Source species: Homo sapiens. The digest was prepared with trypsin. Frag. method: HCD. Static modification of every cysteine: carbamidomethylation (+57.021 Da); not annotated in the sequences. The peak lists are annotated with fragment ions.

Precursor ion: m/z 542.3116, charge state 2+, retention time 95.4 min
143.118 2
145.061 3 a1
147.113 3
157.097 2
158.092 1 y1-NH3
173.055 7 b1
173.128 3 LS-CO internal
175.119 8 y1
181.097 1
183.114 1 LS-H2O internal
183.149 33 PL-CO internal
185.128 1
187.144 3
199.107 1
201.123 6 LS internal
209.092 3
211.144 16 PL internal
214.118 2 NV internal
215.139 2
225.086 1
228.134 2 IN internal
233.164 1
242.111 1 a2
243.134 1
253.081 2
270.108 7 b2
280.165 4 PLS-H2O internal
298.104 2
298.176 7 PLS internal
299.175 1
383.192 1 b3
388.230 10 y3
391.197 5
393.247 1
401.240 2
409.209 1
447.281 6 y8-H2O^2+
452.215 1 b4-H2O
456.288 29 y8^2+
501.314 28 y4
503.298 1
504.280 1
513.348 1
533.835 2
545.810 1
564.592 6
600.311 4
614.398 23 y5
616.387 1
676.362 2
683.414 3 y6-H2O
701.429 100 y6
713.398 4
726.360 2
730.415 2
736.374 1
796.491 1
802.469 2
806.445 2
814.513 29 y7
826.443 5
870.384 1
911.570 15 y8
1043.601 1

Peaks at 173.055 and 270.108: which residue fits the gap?
With a residue mass of 97.053, proline (P) matches the gap of 97.053.

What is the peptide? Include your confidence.
(carb)-EPLSLINVR
Reliability: secure
Other contenders: none found

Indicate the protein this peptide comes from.
Serine/threonine-protein phosphatase PGAM5, mitochondrial (PGAM5, Q96HS1), residues 66 to 74.

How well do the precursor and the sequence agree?
Theoretical m/z = 542.3115, thus error = +0.2 ppm.